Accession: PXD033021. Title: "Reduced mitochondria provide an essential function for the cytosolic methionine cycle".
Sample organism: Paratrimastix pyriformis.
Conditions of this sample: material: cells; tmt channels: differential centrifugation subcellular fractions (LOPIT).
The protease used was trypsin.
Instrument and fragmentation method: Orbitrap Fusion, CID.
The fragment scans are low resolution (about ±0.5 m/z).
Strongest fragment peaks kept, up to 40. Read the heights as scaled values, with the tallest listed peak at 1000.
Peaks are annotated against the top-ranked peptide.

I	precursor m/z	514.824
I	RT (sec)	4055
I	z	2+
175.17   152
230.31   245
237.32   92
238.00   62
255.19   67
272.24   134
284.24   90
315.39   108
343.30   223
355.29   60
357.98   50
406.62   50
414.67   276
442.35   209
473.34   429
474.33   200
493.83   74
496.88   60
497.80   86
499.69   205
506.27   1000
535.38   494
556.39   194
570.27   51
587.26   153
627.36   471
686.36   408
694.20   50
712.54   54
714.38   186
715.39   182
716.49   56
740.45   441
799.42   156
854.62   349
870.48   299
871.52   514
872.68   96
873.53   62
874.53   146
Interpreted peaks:
ion	m/z
y1 +R	175.17
y4 +AIN	473.34
y4^2	237.32
y5 +N	587.26
y6 +V	686.36
b1 +(tmt)-L	343.30
b2 +V	442.35
b3 +N	556.39
b4 +A	627.36
b5 +I	740.45
b6 +N	854.62
y2-17	272.24
y5-17	570.27
a1	315.39
a5	712.54
p-18^2	506.27
Putative peptide: (tmt)-LVNAINR (secure, 99%)
Chemical formula: C42[13C]4H82N13[15N]O12
Theoretical neutral mass: 1027.6341 Da
Bonds covered: 6 of 6
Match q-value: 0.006
Order not shown by the fragments: none